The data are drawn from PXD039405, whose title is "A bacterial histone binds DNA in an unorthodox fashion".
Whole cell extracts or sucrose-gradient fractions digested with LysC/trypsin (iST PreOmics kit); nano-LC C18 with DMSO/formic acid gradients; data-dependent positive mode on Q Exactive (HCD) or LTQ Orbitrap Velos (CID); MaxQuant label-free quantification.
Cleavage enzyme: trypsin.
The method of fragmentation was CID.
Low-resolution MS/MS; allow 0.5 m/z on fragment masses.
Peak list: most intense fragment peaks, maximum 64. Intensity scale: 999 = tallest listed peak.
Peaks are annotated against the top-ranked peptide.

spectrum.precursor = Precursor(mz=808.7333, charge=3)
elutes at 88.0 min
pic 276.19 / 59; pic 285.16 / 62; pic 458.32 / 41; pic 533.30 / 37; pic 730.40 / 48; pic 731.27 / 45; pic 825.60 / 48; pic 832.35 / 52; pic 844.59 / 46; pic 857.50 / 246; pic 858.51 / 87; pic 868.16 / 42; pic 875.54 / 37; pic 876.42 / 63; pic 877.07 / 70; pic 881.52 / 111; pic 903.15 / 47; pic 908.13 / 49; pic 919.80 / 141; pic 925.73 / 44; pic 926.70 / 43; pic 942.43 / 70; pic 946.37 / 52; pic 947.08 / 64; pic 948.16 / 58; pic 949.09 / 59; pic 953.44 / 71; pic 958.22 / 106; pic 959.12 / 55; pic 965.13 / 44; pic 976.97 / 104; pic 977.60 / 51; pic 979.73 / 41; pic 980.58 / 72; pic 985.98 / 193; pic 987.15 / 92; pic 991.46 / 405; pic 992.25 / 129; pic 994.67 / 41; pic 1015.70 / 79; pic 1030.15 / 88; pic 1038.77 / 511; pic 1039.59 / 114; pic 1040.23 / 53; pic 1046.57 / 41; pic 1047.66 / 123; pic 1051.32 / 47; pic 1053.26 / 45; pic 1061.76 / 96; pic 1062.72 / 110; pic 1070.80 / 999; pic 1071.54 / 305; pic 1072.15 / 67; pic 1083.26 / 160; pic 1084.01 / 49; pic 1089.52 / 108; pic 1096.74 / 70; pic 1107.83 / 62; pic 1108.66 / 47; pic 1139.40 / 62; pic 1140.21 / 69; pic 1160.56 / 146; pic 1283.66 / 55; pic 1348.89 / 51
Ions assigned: 533.30 -> y5, 857.50 -> y8, 994.67 -> y9, 876.42 -> y16(2+), 958.22 -> y17(2+), 1070.80 -> y19(2+), 285.16 -> b2, 730.40 -> b6, 942.43 -> b8, 946.37 -> b16(2+), 1047.66 -> b18(2+), 1083.26 -> b19(2+), 977.60 -> y9-NH3, 1061.76 -> y19-H2O(2+), 1038.77 -> b18-H2O(2+), 858.51 -> y8 13C
First choice: M(+15.99)HPQYGLVIM(+15.99)NNHPNISDAIK
Probability: 99%
Modified residues: oxidation on M1 and oxidation on M10; Elemental formula: C105H166N30O32S2; Calculated monoisotopic mass: 2423.1726 Da; Precursor mass error: +2.3 ppm; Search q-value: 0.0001; From protein: HD family phosphohydrolase (B9G79_07580, A0A1Z3N7M0); Residues: 209-229; Organism: Bdellovibrio bacteriovorus; Stretches of unproven order: M1-H2, P3-Q4, L7-V8, I9-N12, P14-I16, S17-D18, I20-K21